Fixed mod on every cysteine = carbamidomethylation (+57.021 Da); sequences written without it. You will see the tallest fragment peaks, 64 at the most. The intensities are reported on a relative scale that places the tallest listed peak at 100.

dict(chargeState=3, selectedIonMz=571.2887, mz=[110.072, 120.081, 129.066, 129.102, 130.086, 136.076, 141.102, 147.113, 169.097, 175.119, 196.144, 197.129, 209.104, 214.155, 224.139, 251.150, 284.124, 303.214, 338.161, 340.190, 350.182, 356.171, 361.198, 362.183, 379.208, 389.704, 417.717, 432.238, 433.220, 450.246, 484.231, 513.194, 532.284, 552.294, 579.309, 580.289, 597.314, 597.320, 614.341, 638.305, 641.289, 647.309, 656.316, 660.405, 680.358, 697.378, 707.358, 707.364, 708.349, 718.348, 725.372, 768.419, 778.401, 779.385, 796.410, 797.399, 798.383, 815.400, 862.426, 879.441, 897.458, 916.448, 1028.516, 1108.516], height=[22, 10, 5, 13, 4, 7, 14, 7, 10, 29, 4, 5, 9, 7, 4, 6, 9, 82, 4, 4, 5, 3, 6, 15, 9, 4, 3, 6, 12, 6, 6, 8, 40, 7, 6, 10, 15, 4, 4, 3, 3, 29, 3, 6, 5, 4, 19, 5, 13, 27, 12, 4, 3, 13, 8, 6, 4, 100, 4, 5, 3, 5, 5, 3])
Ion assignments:
mz,ion
175.119,y1
303.214,y2
532.284,y5
647.309,y6
718.348,y7
815.400,y8
916.448,y9
379.208,b3
450.246,b4
597.314,b5
725.372,b6
796.410,b7
897.458,b8
224.139,b2-H2O
361.198,b3-H2O
362.183,b3-NH3
432.238,b4-H2O
433.220,b4-NH3
579.309,b5-H2O
580.289,b5-NH3
707.364,b6-H2O
708.349,b6-NH3
778.401,b7-H2O
779.385,b7-NH3
389.704,b7-H2O(2+)
879.441,b8-H2O
214.155,a2
697.378,a6
768.419,a7
141.102,int(PA-CO)
169.097,int(PA)
209.104,int(HA)
251.150,int(IH)
284.124,int(PAD)
356.171,int(HAF)
484.231,int(HAFQ)
513.194,int(PADGGD)
110.072,H immonium
120.081,F immonium
Sequence: QIHAFQATPADGGDKR - 0.99
Elemental formula: C73H114N24O24 | Theoretical neutral mass: 1710.8438 Da | Explained intensity: 81% | Observed mass: 1710.844 Da | Stretches of unproven order: Q1-H3, G12-D14

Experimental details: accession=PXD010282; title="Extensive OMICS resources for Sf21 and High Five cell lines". Organisms in this study: Spodoptera frugiperda and Trichoplusia ni. The proteins underwent trypsin digestion. Peaks come from MaxQuant's processed lists, in which most multiply charged fragments are given as 1+.